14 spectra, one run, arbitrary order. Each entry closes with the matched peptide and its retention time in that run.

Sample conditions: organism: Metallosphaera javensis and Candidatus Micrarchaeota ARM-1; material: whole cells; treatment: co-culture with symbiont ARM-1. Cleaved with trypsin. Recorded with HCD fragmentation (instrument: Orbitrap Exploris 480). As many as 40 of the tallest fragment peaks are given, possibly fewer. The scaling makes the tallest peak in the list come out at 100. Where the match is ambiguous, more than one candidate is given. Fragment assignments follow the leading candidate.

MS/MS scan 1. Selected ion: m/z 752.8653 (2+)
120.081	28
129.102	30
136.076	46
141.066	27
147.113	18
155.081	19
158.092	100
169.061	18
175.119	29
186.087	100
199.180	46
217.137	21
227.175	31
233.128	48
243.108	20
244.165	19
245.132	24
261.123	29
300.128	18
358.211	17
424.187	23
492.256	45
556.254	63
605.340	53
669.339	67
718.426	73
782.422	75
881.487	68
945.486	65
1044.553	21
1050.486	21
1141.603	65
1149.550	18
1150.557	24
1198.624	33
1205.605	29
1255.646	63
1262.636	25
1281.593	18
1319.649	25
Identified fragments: y1 +R (175.119); y4 +SFM[Oxidation] (556.254); y5 +L (669.339); y6 +L (782.422); y7 +Y (945.486); y9 +PY (1205.605); y11 +GG (1319.649); b2 +NA (186.087); b3 +G (243.108); b4 +G (300.128); y4-CH4SO (492.256); y5-CH4SO (605.340); y6-CH4SO (718.426); y7-CH4SO (881.487); y8-CH4SO (1044.553); y9-CH4SO (1141.603); y10-CH4SO (1198.624); y11-CH4SO (1255.646); b2-NH3 (169.061); a2 (158.092); int(GP) (155.081); int(LL-CO) (199.180); int(LL) (227.175); int(PY-CO) (233.128); int(PY) (261.123); int(PYY) (424.187); immonium F (120.081); immonium Y (136.076)
Peptide call: NAGGPYYLLSFM[Oxidation]R - secure, 99%
Recorded at 60.6 min

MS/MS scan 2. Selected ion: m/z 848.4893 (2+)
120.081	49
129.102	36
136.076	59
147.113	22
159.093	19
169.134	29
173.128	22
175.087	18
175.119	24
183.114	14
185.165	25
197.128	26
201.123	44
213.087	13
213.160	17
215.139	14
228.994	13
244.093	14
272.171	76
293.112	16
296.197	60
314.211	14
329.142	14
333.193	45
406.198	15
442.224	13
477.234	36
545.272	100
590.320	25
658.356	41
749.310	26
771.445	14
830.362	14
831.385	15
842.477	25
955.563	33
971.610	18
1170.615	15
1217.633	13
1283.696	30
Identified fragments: y1 +K (147.113); y2 +W (333.193); y4 +PD (545.272); y5 +L (658.356); y6 +I (771.445); y7 +A (842.477); y8 +L (955.563); y11 +NDV (1283.696); b2 +IS (201.123); b3 +L (314.211); y1-H2O (129.102); b2-H2O (183.114); b3-H2O (296.197); a2 (173.128); int(LV-CO) (185.165); int(PD) (213.087); int(LV) (213.160); immonium W (159.093)
Peptide call: ISLVNDVLAILPDWK - secure, 99%
Recorded at 78.2 min

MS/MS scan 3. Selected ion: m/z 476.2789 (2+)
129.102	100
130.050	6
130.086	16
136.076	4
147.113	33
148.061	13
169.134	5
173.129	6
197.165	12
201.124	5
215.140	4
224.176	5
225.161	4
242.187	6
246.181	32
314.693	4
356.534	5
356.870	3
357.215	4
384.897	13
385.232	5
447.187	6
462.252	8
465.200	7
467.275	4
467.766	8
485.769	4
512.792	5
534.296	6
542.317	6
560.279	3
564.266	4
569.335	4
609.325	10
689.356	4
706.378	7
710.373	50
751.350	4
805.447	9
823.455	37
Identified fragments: y1 +K (147.113); y2 +V (246.181); y4 +SE (462.252); y5 +F (609.325); y6 +T (710.373); y7 +L (823.455); b2 +KL (242.187); b6 (706.378); b7 +V (805.447); y1-H2O (129.102); y1-NH3 (130.086); y3-H2O (357.215); b2-H2O (224.176); b2-NH3 (225.161); b6-NH3 (689.356); prec-H2O^2+ (467.275); prec-NH3^2+ (467.766); int(LT) (215.140); int(TFSE) (465.200)
Peptide call: KLTFSEVK - secure, 99%
Recorded at 24.4 min

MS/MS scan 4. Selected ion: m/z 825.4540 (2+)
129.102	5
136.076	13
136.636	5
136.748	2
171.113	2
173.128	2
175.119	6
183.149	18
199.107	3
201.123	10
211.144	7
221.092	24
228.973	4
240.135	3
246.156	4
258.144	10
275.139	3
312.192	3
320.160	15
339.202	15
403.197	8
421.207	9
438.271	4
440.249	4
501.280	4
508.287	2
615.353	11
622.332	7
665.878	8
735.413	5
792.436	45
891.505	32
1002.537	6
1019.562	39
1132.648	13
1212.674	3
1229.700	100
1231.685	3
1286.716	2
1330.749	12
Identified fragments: y1 +R (175.119); y2 +A (246.156); y4 +YV (508.287); y5 +N (622.332); y6 +L (735.413); y7 +G (792.436); y8 +V (891.505); y9 +Q (1019.562); y10 +I (1132.648); y11 +P (1229.700); y11^2+ (615.353); y12 +T (1330.749); y12^2+ (665.878); b2 +YG (221.092); b3 +V (320.160); b4 +T (421.207); y9-NH3 (1002.537); y11-NH3 (1212.674); b4-H2O (403.197); int(GL) (171.113); int(VT-CO) (173.128); int(PI-CO) (183.149); int(TP) (199.107); int(VT) (201.123); int(PI) (211.144); int(GVT-H2O) (240.135); int(GVT) (258.144); int(TPI) (312.192); int(PIQ) (339.202); int(PIQV) (438.271); int(TPIQ) (440.249); immonium Y (136.076)
Peptide call: YGVTPIQVGLNYVAR - secure, 99%
Recorded at 63.9 min

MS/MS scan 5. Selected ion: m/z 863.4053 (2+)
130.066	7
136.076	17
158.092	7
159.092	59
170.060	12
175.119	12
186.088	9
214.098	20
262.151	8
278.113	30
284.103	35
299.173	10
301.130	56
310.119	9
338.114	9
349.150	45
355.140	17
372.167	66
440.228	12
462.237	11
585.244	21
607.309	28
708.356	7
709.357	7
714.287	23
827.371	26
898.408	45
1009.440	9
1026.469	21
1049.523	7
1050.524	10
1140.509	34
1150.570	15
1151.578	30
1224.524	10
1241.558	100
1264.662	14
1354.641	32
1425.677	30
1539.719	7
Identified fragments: y1 +R (175.119); y2 +S (262.151); y4 +C[Carbamidomethyl]Y (585.244); y5 +E (714.287); y6 +L (827.371); y7 +A (898.408); y8 +Q (1026.469); y9 +N (1140.509); y10 +T (1241.558); y11 +I (1354.641); y12 +A (1425.677); y13 +N (1539.719); b2 +WN (301.130); b3 +A (372.167); y1-NH3 (158.092); y8-NH3 (1009.440); y10-NH3 (1224.524); b2-NH3 (284.103); b3-NH3 (355.140); int(NA) (186.088); int(NAI) (299.173); immonium Y (136.076); immonium W (159.092)
Peptide call: WNAITNQALEC[Carbamidomethyl]YSR - secure, 99%
Probably mixed in: YNALITGGNITPEYAK (2+, m/z 862.95): b2 (278.113); b3 (349.150); b4 (462.237); y5 (607.309); y6 (708.356); y10 (1049.523); y11 (1150.570)
Recorded at 49.7 min

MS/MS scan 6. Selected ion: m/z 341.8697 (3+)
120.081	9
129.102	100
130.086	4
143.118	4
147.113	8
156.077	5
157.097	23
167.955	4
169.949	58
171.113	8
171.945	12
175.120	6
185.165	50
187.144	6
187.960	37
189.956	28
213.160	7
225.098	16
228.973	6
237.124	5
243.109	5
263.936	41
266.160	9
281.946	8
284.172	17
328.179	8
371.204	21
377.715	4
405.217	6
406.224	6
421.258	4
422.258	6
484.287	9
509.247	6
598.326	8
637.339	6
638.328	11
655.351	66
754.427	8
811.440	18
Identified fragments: y1 +K (147.113); y2 +H (284.172); y3 +S (371.204); y4 +I (484.287); y5 +N (598.326); y6 +G (655.351); y6^2+ (328.179); y7 +V (754.427); y7^2+ (377.715); y8 +G (811.440); y8^2+ (406.224); b2 +VL (213.160); y1-H2O (129.102); y1-NH3 (130.086); y2-H2O (266.160); y6-H2O (637.339); y6-NH3 (638.328); a2 (185.165)
Peptide call: VLGVGNISHK - secure, 99%
Recorded at 24.6 min

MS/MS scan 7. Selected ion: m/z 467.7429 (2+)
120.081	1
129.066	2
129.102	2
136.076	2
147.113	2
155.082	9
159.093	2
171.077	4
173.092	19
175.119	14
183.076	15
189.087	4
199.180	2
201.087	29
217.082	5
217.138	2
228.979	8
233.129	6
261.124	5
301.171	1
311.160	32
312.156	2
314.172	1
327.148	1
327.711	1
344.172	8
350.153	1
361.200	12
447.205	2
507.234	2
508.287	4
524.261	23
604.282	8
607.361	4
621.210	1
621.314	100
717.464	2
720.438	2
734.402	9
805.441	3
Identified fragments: y1 +R (175.119); y2 +W (361.200); y3 +Y (524.261); y4 +P (621.314); y4^2+ (311.160); y5 +L (734.402); y6 +A (805.441); b2 +EA (201.087); b3 +L (314.172); y2-NH3 (344.172); y3-NH3 (507.234); y4-NH3 (604.282); b2-H2O (183.076); a2 (173.092); int(PY-CO) (233.129); int(PY) (261.124); int(YW) (350.153); int(PYW) (447.205); immonium Y (136.076); immonium W (159.093)
Peptide call: EALPYWR - secure, 99%
Recorded at 42.9 min

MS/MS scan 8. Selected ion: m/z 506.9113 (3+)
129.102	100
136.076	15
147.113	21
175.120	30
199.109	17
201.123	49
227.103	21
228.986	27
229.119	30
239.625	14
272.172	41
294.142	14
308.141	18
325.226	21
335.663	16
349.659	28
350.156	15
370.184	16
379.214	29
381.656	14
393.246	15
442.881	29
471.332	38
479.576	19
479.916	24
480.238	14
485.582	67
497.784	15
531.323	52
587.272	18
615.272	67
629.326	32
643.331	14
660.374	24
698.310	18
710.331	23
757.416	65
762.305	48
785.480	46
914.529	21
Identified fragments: y1 +K (147.113); y4 +LDR (531.323); y5 +E (660.374); y6 +P (757.416); y6^2+ (379.214); y11^2+ (710.331); b5 (615.272); b5^2+ (308.141); b6 +M[Oxidation] (762.305); b6^2+ (381.656); y1-H2O (129.102); y5-NH3 (643.331); b6-CH4SO (698.310); prec-CH4SO^3+ (485.582)
Peptide call: VDRDEM[Oxidation]PELDRK - secure, 99%
Recorded at 18.0 min

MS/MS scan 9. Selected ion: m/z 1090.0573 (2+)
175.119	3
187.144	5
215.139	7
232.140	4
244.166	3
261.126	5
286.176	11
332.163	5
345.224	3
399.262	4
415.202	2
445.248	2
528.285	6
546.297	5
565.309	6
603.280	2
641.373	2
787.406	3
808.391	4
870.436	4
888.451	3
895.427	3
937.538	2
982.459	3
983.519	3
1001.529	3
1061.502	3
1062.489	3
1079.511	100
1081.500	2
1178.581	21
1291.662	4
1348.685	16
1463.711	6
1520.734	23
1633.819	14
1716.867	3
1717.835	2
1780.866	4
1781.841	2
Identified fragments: y1 +R (175.119); y2 +G (232.140); y3 +L (345.224); y5 +GY (565.309); y8 +GGE (808.391); y9 +S (895.427); y10 +S (982.459); y11 +P (1079.511); y12 +V (1178.581); y13 +L (1291.662); y14 +G (1348.685); y15 +D (1463.711); y16 +G (1520.734); y17 +L (1633.819); y18 +M[Oxidation] (1780.866); b2 +TI (215.139); b3 +A (286.176); b4 +L (399.262); b5 +M[Oxidation] (546.297); b9 (888.451); b10 +L (1001.529); y11-H2O (1061.502); y11-NH3 (1062.489); b5-H2O (528.285); b6-H2O (641.373); b9-H2O (870.436); b10-CH4SO (937.538); b10-H2O (983.519); a2 (187.144); int(LM[Oxidation]) (261.126); int(ALM[Oxidation]) (332.163); int(IALM[Oxidation]) (445.248)
Peptide call: TIALM[Oxidation]LGDGLVPSSGGEGYLGR - secure, 99%
Recorded at 69.9 min

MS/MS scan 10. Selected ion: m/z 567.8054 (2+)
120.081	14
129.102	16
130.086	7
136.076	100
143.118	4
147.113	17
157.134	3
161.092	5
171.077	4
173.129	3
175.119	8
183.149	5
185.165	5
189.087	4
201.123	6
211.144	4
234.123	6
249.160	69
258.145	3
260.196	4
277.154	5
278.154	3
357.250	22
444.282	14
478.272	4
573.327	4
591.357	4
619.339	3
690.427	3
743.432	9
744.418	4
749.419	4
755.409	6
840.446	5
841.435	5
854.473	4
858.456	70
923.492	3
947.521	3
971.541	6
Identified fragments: y1 +K (147.113); y2 +L (260.196); y3 +P (357.250); y4 +S (444.282); y5 +E (573.327); y7 +GL (743.432); y8 +D (858.456); y9 +I (971.541); b2 +YI (277.154); y1-H2O (129.102); y1-NH3 (130.086); y8-H2O (840.446); y8-NH3 (841.435); a2 (249.160); int(PL-CO) (183.149); int(PL) (211.144); immonium Y (136.076)
Peptide call: YIDGLESPLK - secure, 99%
Recorded at 44.8 min

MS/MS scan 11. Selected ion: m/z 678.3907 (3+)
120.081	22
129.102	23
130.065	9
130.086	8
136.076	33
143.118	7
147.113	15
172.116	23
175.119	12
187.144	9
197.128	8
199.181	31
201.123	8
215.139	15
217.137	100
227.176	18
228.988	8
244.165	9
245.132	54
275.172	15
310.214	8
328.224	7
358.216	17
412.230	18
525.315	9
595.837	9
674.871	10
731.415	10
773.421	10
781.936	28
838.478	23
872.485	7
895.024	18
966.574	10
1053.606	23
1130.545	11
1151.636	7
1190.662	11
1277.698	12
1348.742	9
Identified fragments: y1 +K (147.113); y3 +GA (275.172); y4 +H (412.230); y5 +L (525.315); y9 (966.574); y10 +S (1053.606); y11 +H (1190.662); y11^2+ (595.837); y12 +S (1277.698); y13 +A (1348.742); y13^2+ (674.871); y14^2+ +L (731.415); y15^2+ +T (781.936); y16^2+ +L (838.478); y17^2+ +L (895.024); b2 +ML (245.132); b3 +L (358.216); y1-H2O (129.102); y1-NH3 (130.086); y2-NH3 (201.123); y15-NH3^2+ (773.421); a2 (217.137); int(LT-CO) (187.144); int(LT-H2O) (197.128); int(LL-CO) (199.181); int(LT) (215.139); int(LL) (227.176); int(LLT-H2O) (310.214); int(LLT) (328.224)
Peptide call: MLLLTLASHSSLQILHGAK - secure, 99%
Recorded at 59.8 min

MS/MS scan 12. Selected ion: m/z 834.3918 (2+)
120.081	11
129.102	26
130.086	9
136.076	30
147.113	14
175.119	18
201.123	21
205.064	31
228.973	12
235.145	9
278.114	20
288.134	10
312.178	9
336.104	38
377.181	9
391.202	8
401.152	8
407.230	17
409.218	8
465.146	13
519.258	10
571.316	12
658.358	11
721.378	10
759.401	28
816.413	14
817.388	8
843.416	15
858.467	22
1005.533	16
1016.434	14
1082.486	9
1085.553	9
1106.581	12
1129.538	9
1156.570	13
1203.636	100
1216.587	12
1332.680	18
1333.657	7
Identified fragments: y1 +R (175.119); y5 (571.316); y7 +TS (759.401); y8 +V (858.467); y9 +F (1005.533); y10 +T (1106.581); y11 +P (1203.636); y12 +E (1332.680); b2 +M[Oxidation]G (205.064); b3 +M (336.104); b4 +E (465.146); b4-CH4SO (401.152); int(VT) (201.123); immonium F (120.081)
Peptide call: M[Oxidation]GMEPTFVTSPEGIR - probable, 95%; MGM[Oxidation]EPTFVTSPEGIR - outside chance, 5%
The site of the modification is ambiguous.
Recorded at 50.9 min

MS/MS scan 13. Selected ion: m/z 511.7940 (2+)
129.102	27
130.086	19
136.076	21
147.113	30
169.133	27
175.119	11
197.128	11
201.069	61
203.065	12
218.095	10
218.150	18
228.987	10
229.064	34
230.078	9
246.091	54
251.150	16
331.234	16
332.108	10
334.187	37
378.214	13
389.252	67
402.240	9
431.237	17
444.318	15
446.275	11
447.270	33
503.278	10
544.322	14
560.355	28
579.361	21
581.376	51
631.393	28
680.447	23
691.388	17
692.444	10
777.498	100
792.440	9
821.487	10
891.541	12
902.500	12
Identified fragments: y1 +K (147.113); y2 +A (218.150); y3 +L (331.234); y4 +I (444.318); y5 +H (581.376); y6 +V (680.447); y7 +P (777.498); y7^2+ (389.252); y8 +N (891.541); y8^2+ (446.275); b2 +MN (246.091); y1-H2O (129.102); y1-NH3 (130.086); b2-NH3 (229.064); a2 (218.095); prec-NH3^2+ (503.278); int(PV-CO) (169.133); int(PV) (197.128); int(HI) (251.150); int(PVH) (334.187); int(PVHI) (447.270); int(PVHIL) (560.355); int(PVHILA) (631.393)
Peptide call: MNPVHILAK - secure, 99%
Recorded at 29.1 min

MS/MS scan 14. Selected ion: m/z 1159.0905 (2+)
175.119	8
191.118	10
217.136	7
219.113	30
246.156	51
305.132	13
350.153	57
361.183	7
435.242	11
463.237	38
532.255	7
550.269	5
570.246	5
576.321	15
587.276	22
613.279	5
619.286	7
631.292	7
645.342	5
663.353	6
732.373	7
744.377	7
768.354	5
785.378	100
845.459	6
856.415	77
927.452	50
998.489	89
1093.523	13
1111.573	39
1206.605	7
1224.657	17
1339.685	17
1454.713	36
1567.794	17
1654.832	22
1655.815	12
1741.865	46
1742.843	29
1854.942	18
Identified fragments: y1 +R (175.119); y2 +A (246.156); y3 +D (361.183); y5 +PE (587.276); y7 +PT (785.378); y8 +A (856.415); y9 +A (927.452); y10 +A (998.489); y11 +L (1111.573); y12 +L (1224.657); y13 +D (1339.685); y14 +D (1454.713); y15 +L (1567.794); y16 +S (1654.832); y17 +S (1741.865); y18 +I (1854.942); b2 +AF (219.113); b3 +M (350.153); b4 +I (463.237); b5 +I (576.321); b6 +S (663.353); b10 (1093.523); b11 +L (1206.605); y5-NH3 (570.246); y7-NH3 (768.354); b6-H2O (645.342); b7-H2O (732.373); b8-H2O (845.459); a2 (191.118); a4 (435.242)
Peptide call: AFMIISSLDDLLAAAPTPEDAR - secure, 99%
Recorded at 77.9 min